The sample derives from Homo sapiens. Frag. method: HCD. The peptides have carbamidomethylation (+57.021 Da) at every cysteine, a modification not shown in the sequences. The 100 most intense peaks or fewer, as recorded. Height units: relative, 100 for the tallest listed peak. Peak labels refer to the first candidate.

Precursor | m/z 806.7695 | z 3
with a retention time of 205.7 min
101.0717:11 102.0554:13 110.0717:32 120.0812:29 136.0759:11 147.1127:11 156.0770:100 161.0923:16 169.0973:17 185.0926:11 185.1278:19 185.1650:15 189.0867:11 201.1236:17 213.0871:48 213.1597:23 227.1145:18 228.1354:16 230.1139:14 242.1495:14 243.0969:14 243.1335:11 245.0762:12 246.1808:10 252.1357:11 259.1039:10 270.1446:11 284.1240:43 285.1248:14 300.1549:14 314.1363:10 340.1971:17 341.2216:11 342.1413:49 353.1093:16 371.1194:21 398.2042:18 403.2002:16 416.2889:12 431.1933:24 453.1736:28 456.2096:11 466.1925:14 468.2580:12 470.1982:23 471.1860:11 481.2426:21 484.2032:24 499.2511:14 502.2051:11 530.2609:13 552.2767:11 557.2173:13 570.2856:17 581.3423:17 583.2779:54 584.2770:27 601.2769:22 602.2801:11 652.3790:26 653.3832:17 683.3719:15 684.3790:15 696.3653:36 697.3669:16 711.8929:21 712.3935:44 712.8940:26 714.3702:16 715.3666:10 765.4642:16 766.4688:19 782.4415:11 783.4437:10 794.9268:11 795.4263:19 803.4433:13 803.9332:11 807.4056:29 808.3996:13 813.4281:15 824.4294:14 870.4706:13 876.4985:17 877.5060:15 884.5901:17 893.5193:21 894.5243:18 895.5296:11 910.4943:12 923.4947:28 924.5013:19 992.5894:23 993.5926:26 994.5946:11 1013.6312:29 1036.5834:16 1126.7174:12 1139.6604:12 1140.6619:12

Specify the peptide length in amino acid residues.
The peptide is 23 residues long.

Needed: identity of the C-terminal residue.
Histidine (H)

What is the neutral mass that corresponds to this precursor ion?
2417.287 Da, obtained as 3 × (m/z − 1.00728).

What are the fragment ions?
156.0770 y1, 342.1413 y3, 470.1982 y4, 583.2779 y5, 696.3653 y6, 824.4294 y7, 923.4947 y8, 1036.5834 y9, 803.4433 y15^2+, 245.0762 b2, 502.2051 b5, 601.2769 b6, 714.3702 b7, 813.4281 b8, 910.4943 b9, 453.1736 y4-NH3, 794.9268 y15-NH3^2+, 371.1194 b4-H2O, 484.2032 b5-H2O, 795.4263 b8-H2O, 102.0554 a1, 252.1357 PAT-H2O internal, 270.1446 PAT internal, 341.2216 IVQ internal, 398.2042 PATQ internal, 499.2511 PATQT internal, 570.2856 PATQTA internal, 101.0717 imm. Q, 110.0717 imm. H, 584.2770 y5 isotope, 602.2801 b6 isotope, 697.3669 y6 isotope, 924.5013 y8 isotope

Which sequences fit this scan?
1. EDGSIVIVPATQTAIVQLLQGEH (prob. 0.99)

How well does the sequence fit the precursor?
The mass error is +2.7 ppm, as the calculated m/z is 806.7673.

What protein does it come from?
WD repeat-containing protein 7 (WDR7, Q9Y4E6), residues 426 to 448.

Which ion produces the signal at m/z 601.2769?
Peak m/z 601.2769 -> b6: the first 6 residues (EDGSIV), charge 1+.

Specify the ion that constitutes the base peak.
Identity of m/z 156.0770: y1 - the last residue (H), charge 1+.